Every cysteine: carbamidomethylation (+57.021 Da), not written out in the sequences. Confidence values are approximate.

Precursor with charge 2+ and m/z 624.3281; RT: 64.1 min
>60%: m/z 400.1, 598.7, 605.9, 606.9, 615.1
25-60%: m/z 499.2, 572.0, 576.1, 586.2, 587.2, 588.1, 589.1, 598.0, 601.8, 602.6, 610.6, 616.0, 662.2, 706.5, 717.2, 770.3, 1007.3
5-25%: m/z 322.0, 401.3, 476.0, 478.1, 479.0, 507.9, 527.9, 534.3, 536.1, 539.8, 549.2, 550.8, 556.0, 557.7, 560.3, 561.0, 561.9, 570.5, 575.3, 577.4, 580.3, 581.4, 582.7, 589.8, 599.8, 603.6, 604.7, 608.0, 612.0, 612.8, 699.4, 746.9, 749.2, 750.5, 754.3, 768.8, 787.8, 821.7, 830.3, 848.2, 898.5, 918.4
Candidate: WYQALSVPQR
Probability: 98%
Modifications: none; Share of listed intensity explained: 25%; Observed mass: 1246.642 Da
Labelled peaks: y3 400.1; precursor-H2O++ 615.1; y5 586.2; y4 499.2; y7 770.3; b5 662.2; b7-H2O 830.3; y8 898.5; b4 549.2; y6 699.4; y3 isotope 401.3; a2 322.0; b6 749.2; b3 478.1

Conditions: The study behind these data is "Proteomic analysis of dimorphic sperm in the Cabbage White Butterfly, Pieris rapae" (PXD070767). Organism of origin: Pieris rapae rapae. Conditions of this sample: health: wild-caught adult male. The protease used was trypsin. How were the spectra acquired? On Orbitrap Fusion Lumos, using CID. The fragment scans are low resolution (about ±0.5 m/z).